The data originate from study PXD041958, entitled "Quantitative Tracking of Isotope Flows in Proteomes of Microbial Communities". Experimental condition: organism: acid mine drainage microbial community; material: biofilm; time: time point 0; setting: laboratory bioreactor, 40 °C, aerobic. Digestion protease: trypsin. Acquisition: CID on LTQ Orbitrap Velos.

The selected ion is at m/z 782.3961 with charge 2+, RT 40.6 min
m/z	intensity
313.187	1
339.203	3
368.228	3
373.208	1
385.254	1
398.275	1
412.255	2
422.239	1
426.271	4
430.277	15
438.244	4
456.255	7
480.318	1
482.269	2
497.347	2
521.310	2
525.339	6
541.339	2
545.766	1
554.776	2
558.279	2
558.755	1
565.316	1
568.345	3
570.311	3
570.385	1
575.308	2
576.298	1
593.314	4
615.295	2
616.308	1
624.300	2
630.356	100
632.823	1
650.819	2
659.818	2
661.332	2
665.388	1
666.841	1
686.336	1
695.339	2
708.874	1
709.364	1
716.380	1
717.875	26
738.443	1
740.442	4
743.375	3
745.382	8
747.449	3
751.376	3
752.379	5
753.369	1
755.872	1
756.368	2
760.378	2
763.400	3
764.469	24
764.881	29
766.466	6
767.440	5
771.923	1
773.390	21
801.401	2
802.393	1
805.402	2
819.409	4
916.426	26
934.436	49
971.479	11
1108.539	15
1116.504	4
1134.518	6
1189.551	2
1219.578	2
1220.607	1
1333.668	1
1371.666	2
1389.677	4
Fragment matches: 430.28 -> y4, 438.24 -> b4-H2O, 456.26 -> b4, 545.77 -> y10-H2O^2, 554.78 -> y10^2, 558.76 -> b10-H2O^2, 565.32 -> a5, 575.31 -> b5-H2O, 593.31 -> b5, 615.30 -> b11-H2O^2, 624.30 -> b11^2, 630.36 -> y6, 632.82 -> y11^2, 650.82 -> b12-H2O^2, 659.82 -> b12^2, 661.33 -> y12^2, 686.34 -> b13-H2O^2, 695.34 -> b13^2, 708.87 -> y13-H2O^2, 709.36 -> y13-NH3^2, 717.88 -> y13^2, 745.38 -> y7, 773.39 -> p-H2O^2, 801.40 -> b7-H2O, 819.41 -> b7, 916.43 -> b8-H2O, 934.44 -> b8, 971.48 -> y9, 1108.54 -> y10, 1116.50 -> b10-H2O, 1134.52 -> b10, 1371.67 -> b13-H2O, 1389.68 -> b13
Likeliest peptide: ELGRHPEDAELAAR
Probability: 99%
PTMs: none
Elemental formula: C65H106N22O23
Calculated monoisotopic mass: 1562.7801 Da
Mass error: -1.6 ppm
Cleavages seen: 11 of 13